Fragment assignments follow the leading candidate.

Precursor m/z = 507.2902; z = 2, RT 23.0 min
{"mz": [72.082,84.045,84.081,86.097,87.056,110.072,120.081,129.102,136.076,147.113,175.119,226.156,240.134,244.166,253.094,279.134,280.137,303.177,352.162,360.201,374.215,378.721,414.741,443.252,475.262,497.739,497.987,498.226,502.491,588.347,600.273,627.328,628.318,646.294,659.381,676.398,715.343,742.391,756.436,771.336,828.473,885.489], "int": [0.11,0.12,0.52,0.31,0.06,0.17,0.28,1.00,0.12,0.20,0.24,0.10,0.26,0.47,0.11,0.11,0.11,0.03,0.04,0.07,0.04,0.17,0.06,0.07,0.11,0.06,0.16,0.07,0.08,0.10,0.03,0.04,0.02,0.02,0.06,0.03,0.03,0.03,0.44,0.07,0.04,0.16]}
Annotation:
84.045 → imm E-H2O
84.081 → imm K-NH3
86.097 → imm L/I
175.119 → y1
240.134 → b2-H2O
303.177 → y3
374.215 → y4
378.721 → y8 2+
475.262 → y5
588.347 → y6
659.381 → y7
756.436 → y8
Peptide: KEPALTAAGR, probability 99%
Modifications: none
Chemical formula: C43H76N14O14
Calculated mass: 1012.5665 Da
Mass error: -0.7 ppm
Matched intensity: 38%
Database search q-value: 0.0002
Protein match: Interferon regulatory factor 2-binding protein 2 (Irf2bp2, E9Q1P8)
Residues: 309-318
Measured neutral mass: 1012.566 Da

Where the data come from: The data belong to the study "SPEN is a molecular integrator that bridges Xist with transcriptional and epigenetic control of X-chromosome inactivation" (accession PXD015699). This one is from Mus musculus. Sample conditions: material: nuclear extract; extract: GFP-trap immunoprecipitate. Proteolysis: trypsin. Note that the data were acquired on Q Exactive HF-X with HCD fragmentation.